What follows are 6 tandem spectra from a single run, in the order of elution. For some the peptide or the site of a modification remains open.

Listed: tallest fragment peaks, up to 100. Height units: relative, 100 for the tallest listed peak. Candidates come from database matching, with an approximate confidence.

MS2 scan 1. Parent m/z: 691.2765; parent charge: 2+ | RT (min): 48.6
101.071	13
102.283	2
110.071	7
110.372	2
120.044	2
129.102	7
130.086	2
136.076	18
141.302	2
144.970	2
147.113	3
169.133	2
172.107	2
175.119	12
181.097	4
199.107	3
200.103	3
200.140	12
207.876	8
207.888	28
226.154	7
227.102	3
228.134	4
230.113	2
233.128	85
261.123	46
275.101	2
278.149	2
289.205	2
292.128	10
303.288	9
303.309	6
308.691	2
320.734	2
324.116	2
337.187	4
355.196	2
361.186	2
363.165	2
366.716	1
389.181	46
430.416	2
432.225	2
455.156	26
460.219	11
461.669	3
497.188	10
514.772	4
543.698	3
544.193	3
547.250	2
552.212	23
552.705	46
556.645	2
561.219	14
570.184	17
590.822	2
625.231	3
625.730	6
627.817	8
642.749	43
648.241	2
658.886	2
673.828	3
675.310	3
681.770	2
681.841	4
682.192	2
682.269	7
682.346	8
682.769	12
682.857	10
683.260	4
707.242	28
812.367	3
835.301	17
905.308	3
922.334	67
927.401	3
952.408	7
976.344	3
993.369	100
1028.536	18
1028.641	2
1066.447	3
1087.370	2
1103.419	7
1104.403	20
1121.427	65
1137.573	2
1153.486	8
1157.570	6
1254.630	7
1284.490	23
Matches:
#1 PYQASQHDMC[+45.9877]R (confidence 99%)
Assigned peaks: {"101.071": "Imm-Q", "110.071": "Imm-H", "136.076": "Imm-Y", "172.107": "internal QA-CO", "175.119": "y1+", "200.103": "internal QA", "233.128": "a2+", "261.123": "b2+", "292.128": "internal YQ", "324.116": "y2+", "361.186": "a3+", "363.165": "internal YQA", "389.181": "b3+", "432.225": "a4+", "455.156": "y3+", "460.219": "b4+", "461.669": "y7++", "497.188": "y8++", "547.250": "b5+", "552.212": "y9-H2O++", "552.705": "y9-NH3++", "561.219": "y9++", "570.184": "y4+", "642.749": "y10++", "675.310": "b6+", "682.269": "precursor-H2O++", "682.769": "precursor-NH3++", "707.242": "y5+", "812.367": "b7+", "835.301": "y6+", "905.308": "y7-NH3+", "922.334": "y7+", "927.401": "b8+", "976.344": "y8-NH3+", "993.369": "y8+", "1103.419": "y9-H2O+", "1104.403": "y9-NH3+", "1121.427": "y9+", "1284.490": "y10+"}

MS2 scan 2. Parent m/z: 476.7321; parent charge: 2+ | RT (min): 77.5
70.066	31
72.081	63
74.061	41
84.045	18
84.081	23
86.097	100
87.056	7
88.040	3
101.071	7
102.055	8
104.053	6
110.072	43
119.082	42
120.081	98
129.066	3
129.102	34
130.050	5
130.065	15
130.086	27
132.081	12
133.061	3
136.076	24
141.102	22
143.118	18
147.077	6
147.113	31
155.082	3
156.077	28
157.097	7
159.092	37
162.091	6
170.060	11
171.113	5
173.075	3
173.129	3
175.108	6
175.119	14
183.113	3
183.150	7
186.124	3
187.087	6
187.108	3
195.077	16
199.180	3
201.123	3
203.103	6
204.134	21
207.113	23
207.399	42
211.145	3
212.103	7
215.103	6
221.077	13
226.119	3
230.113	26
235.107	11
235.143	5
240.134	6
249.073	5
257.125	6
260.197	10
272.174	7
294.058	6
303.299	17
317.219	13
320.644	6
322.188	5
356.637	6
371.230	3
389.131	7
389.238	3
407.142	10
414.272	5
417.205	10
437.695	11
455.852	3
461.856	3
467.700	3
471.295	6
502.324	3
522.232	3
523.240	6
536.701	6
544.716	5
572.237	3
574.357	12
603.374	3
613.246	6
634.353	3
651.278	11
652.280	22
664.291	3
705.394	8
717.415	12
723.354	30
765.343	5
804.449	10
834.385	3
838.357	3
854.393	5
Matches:
#1 TQC[+45.9877]GSLIGK (confidence 99%)
Assigned peaks: {"74.061": "a1+", "84.045": "Imm-Q-NH3", "84.081": "Imm-K-NH3", "86.097": "Imm-L/I", "101.071": "Imm-Q", "129.102": "y1-H2O+", "130.086": "y1-NH3+", "147.113": "y1+", "186.124": "y2-H2O+", "187.108": "y2-NH3+", "204.134": "y2+", "212.103": "b2-H2O+", "230.113": "b2+", "294.058": "internal C[+45.9877]GS", "317.219": "y3+", "371.230": "internal GSLI", "407.142": "internal C[+45.9877]GSL", "417.205": "y8-H2O++", "574.357": "y6+", "723.354": "y7+", "834.385": "y8-NH3+"}

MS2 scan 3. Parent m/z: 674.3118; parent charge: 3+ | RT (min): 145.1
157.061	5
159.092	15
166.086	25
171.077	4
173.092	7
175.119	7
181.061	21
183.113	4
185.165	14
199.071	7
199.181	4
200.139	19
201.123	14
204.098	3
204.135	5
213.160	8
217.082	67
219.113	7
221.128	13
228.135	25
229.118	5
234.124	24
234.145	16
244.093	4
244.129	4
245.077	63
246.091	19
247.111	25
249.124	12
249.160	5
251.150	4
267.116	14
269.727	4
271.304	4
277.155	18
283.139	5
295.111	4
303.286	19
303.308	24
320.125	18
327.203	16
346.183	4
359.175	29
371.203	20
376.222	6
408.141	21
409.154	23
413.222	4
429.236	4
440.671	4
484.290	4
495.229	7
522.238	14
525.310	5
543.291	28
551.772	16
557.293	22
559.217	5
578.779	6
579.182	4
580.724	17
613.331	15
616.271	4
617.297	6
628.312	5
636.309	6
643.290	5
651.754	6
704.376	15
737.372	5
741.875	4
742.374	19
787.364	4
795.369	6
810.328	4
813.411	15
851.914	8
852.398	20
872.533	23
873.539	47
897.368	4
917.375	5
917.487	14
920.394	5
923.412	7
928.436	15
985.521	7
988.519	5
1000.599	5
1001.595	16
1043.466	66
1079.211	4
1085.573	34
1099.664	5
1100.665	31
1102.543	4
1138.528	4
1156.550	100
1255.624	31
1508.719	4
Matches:
#1 DEYMNLVLDDAEEIHSK (confidence 99%)
Assigned peaks: {"217.082": "a2+", "234.145": "y2+", "245.077": "b2+", "327.203": "internal NLV", "359.175": "internal MNL", "371.203": "y3+", "408.141": "b3+", "409.154": "internal YMN", "484.290": "y4+", "522.238": "y9++", "578.779": "y10++", "613.331": "y5+", "628.312": "y11++", "741.875": "y13++", "742.374": "y6+", "813.411": "y7+", "928.436": "y8+", "1043.466": "y9+", "1156.550": "y10+", "1255.624": "y11+"}

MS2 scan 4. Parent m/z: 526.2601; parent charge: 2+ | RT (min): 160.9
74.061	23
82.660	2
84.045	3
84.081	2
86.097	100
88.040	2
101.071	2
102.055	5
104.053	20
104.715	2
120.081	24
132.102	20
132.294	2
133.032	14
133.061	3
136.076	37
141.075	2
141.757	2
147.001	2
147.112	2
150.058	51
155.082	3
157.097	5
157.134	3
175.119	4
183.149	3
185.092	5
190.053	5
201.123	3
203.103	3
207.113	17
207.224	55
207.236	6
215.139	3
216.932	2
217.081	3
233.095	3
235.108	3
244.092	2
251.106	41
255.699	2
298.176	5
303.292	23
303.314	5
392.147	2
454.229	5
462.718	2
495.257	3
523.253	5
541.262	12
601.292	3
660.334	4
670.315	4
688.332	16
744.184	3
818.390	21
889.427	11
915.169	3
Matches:
#1 SPLAGDFITM (confidence 99%)
Assigned peaks: {"74.061": "Imm-T", "86.097": "Imm-L/I", "88.040": "Imm-D", "104.053": "Imm-M", "120.081": "Imm-F", "150.058": "y1+", "157.097": "a2+", "185.092": "b2+", "215.139": "internal IT", "233.095": "y2-H2O+", "244.092": "internal AGD", "251.106": "y2+", "298.176": "b3+", "454.229": "internal PLAGD", "523.253": "b6-H2O+", "541.262": "b6+", "660.334": "a7+", "670.315": "b7-H2O+", "688.332": "b7+"}

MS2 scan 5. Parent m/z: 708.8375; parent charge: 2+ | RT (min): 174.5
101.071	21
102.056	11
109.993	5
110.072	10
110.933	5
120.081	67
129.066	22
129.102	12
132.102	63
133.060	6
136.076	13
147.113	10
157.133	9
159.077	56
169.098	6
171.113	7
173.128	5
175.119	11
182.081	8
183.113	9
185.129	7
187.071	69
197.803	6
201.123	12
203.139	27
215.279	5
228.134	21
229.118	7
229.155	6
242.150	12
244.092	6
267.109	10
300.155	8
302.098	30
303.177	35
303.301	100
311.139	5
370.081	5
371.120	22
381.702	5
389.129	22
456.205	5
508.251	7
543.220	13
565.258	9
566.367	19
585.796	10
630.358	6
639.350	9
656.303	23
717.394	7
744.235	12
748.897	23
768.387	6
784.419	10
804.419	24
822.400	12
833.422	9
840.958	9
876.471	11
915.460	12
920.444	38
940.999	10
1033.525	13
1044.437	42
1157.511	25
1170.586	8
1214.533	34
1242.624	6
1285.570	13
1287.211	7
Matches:
#1 DADSLFEHELGAL (confidence 99%)
Assigned peaks: {"101.071": "internal GA-CO", "102.056": "Imm-E", "110.072": "Imm-H", "120.081": "Imm-F", "129.066": "internal GA", "132.102": "y1+", "159.077": "a2+", "171.113": "internal LG", "173.128": "internal SL-CO", "183.113": "internal SL-H2O", "185.129": "y2-H2O+", "187.071": "b2+", "201.123": "internal SL", "203.139": "y2+", "242.150": "y3-H2O+", "267.109": "internal EH", "300.155": "internal ELG", "302.098": "b3+", "371.120": "b4-H2O+", "389.129": "b4+", "543.220": "internal FEHE", "639.350": "y6+", "768.387": "y7+", "915.460": "y8+", "1157.511": "b10+", "1214.533": "b11+", "1285.570": "b12+"}

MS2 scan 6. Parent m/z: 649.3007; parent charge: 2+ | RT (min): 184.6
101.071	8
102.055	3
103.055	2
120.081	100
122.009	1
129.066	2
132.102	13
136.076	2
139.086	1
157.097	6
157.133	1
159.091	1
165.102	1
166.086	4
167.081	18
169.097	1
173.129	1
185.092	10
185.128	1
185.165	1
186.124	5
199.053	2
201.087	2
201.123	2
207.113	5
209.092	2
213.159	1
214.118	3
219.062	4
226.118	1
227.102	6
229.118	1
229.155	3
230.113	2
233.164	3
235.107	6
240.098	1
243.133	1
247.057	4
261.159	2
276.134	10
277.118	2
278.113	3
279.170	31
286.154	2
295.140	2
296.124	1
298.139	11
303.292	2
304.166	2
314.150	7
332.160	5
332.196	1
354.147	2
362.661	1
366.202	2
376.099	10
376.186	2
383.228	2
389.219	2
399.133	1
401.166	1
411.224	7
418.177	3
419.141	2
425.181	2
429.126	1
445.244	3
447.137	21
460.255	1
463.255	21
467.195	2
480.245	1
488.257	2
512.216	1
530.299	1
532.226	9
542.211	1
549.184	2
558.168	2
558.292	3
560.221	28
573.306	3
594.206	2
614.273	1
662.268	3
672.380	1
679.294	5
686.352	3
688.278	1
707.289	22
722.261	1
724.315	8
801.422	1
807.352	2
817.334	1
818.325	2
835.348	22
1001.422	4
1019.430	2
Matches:
#1 C[+45.9877]PEAIFQPSFL (confidence 50%)
#2 C[+45.9877]PEALFQPSFL (confidence 50%)
Assigned peaks (best match): {"101.071": "Imm-Q", "102.055": "Imm-E", "120.081": "Imm-F", "122.009": "a1+", "132.102": "y1+", "157.097": "internal PS-CO", "157.133": "internal AI-CO", "167.081": "internal PS-H2O", "185.092": "internal PS", "185.128": "internal AI", "201.087": "internal EA", "207.113": "internal SF-CO", "209.092": "internal PE-H2O", "219.062": "a2+", "226.118": "internal QP", "227.102": "internal PE", "235.107": "internal SF", "247.057": "b2+", "261.159": "y2-H2O+", "276.134": "internal FQ", "279.170": "y2+", "298.139": "internal PEA", "314.150": "internal PSF-H2O", "332.160": "internal PSF", "332.196": "internal AIF", "366.202": "y3+", "376.099": "b3+", "389.219": "internal IFQ", "411.224": "internal PEAI", "419.141": "a4+", "429.126": "b4-H2O+", "445.244": "y4-H2O+", "447.137": "b4+", "460.255": "internal AIFQ", "463.255": "y4+", "532.226": "a5+", "542.211": "b5-H2O+", "558.292": "internal PEAIF", "560.221": "b5+", "573.306": "y5-H2O+", "679.294": "a6+", "686.352": "internal PEAIFQ", "707.289": "b6+", "807.352": "a7+", "817.334": "b7-H2O+", "818.325": "b7-NH3+", "835.348": "b7+", "1001.422": "b9-H2O+", "1019.430": "b9+"}

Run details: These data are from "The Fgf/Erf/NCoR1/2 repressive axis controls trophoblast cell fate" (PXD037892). Sample source (organism): Mus musculus. Sample conditions: strain: TSGFP trophoblast stem cell line; material: trophoblast stem cells; genotype: Tbl1x-3xFlag overexpression; treatment: PD0325901; dose: 3 µM; extract: anti-FLAG co-immunoprecipitation of nuclear extract, on-bead digest; method: Q Exactive HF. Protease: trypsin. The technique used to fragment the peptides was HCD.